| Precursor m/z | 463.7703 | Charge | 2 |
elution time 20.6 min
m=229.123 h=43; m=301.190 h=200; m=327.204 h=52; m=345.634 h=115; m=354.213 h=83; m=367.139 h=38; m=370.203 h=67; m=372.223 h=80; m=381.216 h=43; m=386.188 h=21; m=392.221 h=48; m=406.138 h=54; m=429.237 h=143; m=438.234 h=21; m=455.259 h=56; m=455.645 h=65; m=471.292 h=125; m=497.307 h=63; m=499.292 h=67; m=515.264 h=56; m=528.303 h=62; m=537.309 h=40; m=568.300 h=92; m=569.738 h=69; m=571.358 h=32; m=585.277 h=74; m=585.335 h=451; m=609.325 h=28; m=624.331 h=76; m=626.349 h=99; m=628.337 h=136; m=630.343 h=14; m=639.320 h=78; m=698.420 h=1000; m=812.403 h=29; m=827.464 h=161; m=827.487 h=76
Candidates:
1) VEINVAPGK - secure, 99%
Explained intensity: 63% | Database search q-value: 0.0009 | Source protein: Keratin, type I cytoskeletal 9 (KRT9, P35527) | Position in protein: 309-317 | Observed mass: 925.526 Da | Specificity: one end was not made by the enzyme | Residues whose order the peaks leave open: P7-K9
Marked peaks: 301.190: y_3, 327.204: internal-INV, 354.213: y_4-H2O, 372.223: y_4, 438.234: b_4-H2O, 455.259: prec-NH3^2, 471.292: y_5, 537.309: b_5-H2O, 568.300: y_6-NH3, 585.335: y_6, 609.325: b_6-NH3, 626.349: b_6, 698.420: y_7, 827.464: y_8

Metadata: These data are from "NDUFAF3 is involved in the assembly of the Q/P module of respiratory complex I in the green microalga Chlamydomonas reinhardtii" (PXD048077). Source species: Chlamydomonas reinhardtii. Recorded for this sample: material: purified mitochondria; extract: immunoprecipitation eluate. Peptides were generated by digestion with trypsin. Spectrometer: Q Exactive.